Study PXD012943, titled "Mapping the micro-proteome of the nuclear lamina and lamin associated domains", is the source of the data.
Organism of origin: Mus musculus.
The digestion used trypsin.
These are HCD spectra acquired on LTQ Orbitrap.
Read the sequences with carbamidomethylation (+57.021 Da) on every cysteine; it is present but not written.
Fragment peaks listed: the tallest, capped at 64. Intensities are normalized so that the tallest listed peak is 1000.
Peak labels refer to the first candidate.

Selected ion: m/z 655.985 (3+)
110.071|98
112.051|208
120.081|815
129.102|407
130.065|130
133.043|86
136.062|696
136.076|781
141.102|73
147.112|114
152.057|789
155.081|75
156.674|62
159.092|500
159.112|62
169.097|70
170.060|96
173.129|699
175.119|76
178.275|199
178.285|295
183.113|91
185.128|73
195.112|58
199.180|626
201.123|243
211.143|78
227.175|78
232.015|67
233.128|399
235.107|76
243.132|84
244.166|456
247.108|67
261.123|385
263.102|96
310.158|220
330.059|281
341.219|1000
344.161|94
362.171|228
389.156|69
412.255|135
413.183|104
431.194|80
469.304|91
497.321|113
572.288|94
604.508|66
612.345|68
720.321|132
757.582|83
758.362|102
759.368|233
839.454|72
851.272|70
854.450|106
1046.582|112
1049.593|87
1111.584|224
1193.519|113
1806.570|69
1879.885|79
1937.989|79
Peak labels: 120.081 imm F; 129.102 y1-H2O; 133.043 imm C(cam); 136.076 imm Y; 147.112 y1; 159.092 imm W; 199.180 a2; 227.175 b2; 244.166 y2; 341.219 y3; 344.161 PYT-H2O internal; 362.171 PYT internal; 412.255 y4; 572.288 y5; 758.362 y6
Match: LIPYTSVGDFDWCAPPK 0.90
Chemical formula: C92H132N20O26S
Share of listed intensity explained: 41%
Protein match: Structural maintenance of chromosomes flexible hinge domain-containing protein 1 (Smchd1, Q6P5D8)